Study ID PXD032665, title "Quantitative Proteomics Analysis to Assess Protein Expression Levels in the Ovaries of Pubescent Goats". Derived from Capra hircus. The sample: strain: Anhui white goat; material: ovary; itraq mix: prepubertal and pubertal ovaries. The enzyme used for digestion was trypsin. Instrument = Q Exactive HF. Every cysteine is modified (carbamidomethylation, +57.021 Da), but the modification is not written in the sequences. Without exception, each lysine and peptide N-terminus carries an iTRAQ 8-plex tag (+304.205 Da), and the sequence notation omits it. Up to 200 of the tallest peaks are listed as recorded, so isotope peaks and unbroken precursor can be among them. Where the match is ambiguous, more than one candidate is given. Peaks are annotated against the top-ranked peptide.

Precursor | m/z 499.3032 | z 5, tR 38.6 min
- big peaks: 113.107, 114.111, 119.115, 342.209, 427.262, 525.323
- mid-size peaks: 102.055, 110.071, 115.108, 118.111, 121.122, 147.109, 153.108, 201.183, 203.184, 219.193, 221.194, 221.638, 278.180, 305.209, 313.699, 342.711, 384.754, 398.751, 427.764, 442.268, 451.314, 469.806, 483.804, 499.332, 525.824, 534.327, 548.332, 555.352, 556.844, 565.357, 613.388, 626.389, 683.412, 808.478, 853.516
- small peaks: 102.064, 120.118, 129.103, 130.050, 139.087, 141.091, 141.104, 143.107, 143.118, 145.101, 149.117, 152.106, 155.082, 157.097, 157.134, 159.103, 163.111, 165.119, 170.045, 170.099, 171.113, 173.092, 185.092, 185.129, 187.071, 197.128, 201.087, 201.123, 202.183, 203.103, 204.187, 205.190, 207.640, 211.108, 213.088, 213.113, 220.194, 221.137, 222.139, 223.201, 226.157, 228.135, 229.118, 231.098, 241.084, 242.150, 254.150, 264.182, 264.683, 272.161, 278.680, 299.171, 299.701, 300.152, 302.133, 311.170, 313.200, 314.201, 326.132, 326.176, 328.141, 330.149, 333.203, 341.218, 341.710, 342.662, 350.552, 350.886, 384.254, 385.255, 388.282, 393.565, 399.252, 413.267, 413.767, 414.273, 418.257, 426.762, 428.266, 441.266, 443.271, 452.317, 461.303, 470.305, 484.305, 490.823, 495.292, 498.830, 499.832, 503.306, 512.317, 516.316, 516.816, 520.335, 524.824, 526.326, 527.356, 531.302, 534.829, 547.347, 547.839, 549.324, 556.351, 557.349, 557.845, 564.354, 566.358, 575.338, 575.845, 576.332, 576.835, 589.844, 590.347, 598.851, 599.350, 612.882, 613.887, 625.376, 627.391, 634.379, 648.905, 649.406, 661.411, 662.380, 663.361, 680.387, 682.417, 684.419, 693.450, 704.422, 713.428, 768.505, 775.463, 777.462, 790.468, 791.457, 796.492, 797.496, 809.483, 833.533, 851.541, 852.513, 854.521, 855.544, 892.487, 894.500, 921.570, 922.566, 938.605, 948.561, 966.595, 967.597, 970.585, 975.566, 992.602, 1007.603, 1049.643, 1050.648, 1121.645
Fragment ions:
mz,ion
451.31,y1
565.36,y2
556.84,y4^2
613.39,y5^2
648.91,y6^2
713.43,y7^2
442.27,b1
221.64,b1^2
555.35,b2
278.18,b2^2
626.39,b3
313.70,b3^2
683.41,b4
342.21,b4^2
796.49,b5
398.75,b5^2
853.52,b6
427.26,b6^2
966.60,b7
483.80,b7^2
534.33,b8^2
598.85,b9^2
547.35,y2-H2O
548.33,y2-NH3
490.82,y3-NH3^2
547.84,y4-H2O^2
704.42,y7-H2O^2
333.20,b4-H2O^2
418.26,b6-H2O^2
1049.64,b8-H2O
525.32,b8-H2O^2
589.84,b9-H2O^2
414.27,a1
527.36,a2
938.61,a7
143.12,int(GL-CO)
157.13,int(LA-CO)
171.11,int(GL)
173.09,int(EA-CO)
185.13,int(LA)
201.09,int(EA)
201.12,int(ID-CO)
203.10,int(TE-CO)
213.09,int(TE-H2O)
228.14,int(GLG)
229.12,int(ID)
231.10,int(TE)
242.15,int(LAG)
254.15,int(GLT-H2O)
272.16,int(GLT)
299.17,int(AGLG)
300.15,int(AID)
302.13,int(TEA)
341.22,int(GLGL)
661.41,int(IDK)
102.06,immonium E
110.07,immonium H
305.21,cleaved tag
113.11,reporter ion
114.11,reporter ion
115.11,reporter ion
118.11,reporter ion
119.12,reporter ion
120.12,reporter ion
121.12,reporter ion
222.14,b1^2 iso1
278.68,b2^2 iso1
314.20,b3^2 iso1
342.71,b4^2 iso1
399.25,b5^2 iso1
427.76,b6^2 iso1
428.27,b6^2 iso2
443.27,b1 iso1
452.32,y1 iso1
484.31,b7^2 iso1
525.82,b8-H2O^2 iso1
526.33,b8-H2O^2 iso2
534.83,b8^2 iso1
556.35,b2 iso1
557.35,y4^2 iso1
566.36,y2 iso1
590.35,b9-H2O^2 iso1
599.35,b9^2 iso1
613.89,y5^2 iso1
627.39,b3 iso1
649.41,y6^2 iso1
684.42,b4 iso1
797.50,b5 iso1
854.52,b6 iso1
967.60,b7 iso1
1050.65,b8-H2O iso1
Possible peptides:
- HLAGLGLTEAIDKNK | confident, 98%
Modifications: only the fixed ones
Calculated monoisotopic mass: 2491.4890 Da
Precursor mass error: -3.8 ppm
Share of listed intensity explained: 72%
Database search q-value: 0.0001
Observed mass: 2491.480 Da
Residues whose order the peaks leave open: D12-K13